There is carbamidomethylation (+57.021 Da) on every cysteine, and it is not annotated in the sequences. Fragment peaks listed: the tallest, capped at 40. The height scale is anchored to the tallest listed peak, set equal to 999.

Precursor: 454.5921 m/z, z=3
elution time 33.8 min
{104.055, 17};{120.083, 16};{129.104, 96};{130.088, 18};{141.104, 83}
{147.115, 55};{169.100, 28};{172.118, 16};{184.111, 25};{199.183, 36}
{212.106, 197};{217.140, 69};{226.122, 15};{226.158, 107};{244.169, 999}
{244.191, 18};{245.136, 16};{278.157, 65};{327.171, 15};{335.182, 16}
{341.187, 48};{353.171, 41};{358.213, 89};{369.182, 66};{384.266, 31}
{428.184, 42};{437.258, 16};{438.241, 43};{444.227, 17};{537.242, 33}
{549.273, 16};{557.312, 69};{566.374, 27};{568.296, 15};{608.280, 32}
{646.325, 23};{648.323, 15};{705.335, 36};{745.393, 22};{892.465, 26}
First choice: IIDKFVNGEQAK
ID confidence: 90%
Mods: none
Error: +14.2 ppm
Explained intensity: 12%
Bonds covered: 5 of 11
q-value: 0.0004
Residues the ladder does not order: D3-K4, N7-A11
Fragment matches:
mz,ion
120.083,imm(F)
129.104,y1-H2O
130.088,y1-NH3
147.115,y1
199.183,a2
568.296,y10²⁺
646.325,y6
745.393,y7
892.465,y8

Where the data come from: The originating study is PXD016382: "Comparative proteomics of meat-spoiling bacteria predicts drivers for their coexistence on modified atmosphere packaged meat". Experimental condition: material: bacterial cells; medium: meat simulation medium; time: exponential growth phase. Enzyme: trypsin. Fragment spectra were generated by HCD and measured on Q Exactive HF-X.